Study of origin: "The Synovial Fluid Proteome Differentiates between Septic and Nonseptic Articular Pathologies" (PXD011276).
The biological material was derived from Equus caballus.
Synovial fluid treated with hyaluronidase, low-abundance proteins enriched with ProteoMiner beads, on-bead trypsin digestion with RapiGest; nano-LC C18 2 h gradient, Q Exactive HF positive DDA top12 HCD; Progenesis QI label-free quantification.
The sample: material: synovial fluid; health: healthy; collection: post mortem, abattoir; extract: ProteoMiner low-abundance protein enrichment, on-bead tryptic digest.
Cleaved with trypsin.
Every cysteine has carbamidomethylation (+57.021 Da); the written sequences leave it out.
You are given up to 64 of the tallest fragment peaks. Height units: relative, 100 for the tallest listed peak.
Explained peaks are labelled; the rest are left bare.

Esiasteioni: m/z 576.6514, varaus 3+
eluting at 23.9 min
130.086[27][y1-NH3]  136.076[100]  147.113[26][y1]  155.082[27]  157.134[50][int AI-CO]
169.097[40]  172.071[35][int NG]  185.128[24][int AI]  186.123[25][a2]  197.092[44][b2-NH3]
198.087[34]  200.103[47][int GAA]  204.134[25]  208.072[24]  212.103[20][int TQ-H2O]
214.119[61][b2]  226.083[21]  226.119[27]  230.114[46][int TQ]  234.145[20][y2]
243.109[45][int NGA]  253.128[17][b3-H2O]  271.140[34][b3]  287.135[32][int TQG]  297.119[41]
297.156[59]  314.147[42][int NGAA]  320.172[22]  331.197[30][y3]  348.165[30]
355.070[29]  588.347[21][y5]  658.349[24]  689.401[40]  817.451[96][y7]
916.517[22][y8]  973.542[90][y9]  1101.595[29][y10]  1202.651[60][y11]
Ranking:
  VNGAAITQGVQTTRPSK (99%)
Modified residues: none
Monoisotopic mass: 1726.9326 Da
Mass error: -0.1 ppm
Intensity explained: 64%
From protein: Immmunoglobulin lambda light chain variable region (IGL, A0A0A1E487)
Taxon: Equus caballus
Observed mass: 1726.932 Da